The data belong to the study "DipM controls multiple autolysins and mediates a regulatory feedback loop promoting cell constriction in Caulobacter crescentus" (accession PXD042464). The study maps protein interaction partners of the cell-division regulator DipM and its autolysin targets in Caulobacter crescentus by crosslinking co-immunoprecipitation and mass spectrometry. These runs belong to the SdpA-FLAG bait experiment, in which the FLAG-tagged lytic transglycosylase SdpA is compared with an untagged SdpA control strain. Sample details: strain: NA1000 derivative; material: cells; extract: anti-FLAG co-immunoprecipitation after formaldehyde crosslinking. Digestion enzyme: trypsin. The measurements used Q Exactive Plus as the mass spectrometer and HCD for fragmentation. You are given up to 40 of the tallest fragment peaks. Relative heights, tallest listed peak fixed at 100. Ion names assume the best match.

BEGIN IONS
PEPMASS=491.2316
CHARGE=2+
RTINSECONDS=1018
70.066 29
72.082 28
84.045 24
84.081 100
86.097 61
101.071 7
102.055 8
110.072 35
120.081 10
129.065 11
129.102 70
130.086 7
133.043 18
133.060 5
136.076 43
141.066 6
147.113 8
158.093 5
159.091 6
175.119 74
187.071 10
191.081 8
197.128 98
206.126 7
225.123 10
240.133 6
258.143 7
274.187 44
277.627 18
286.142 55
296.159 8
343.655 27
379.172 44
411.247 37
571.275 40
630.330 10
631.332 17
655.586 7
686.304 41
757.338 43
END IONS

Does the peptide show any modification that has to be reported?
Yes, it is modified: cyclisation to pyroglutamate on the N-terminus and carbamidomethylation on C5.

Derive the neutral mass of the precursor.
It comes to 980.449 Da, via (m/z − 1.00728) × 2.

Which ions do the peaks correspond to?
72.082 [Imm-V]; 84.045 [a1]; 86.097 [Imm-L/I]; 101.071 [Imm-Q]; 110.072 [Imm-H]; 133.043 [Imm-C(cam)]; 158.093 [y1-NH3]; 175.119 [y1]; 187.071 [internal AD]; 197.128 [a2]; 225.123 [b2]; 274.187 [y2]; 277.627 [y4-NH3++]; 286.142 [y4++]; 296.159 [b3]; 343.655 [y5++]; 379.172 [y6++]; 411.247 [y3]; 571.275 [y4]; 686.304 [y5]; 757.338 [y6]

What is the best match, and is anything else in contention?
[Gln->pyro-Glu]-QIADC[Carbamidomethyl]HVR
Posterior probability: 99%

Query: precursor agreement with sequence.
Computed m/z 491.2322, giving -1.2 ppm error.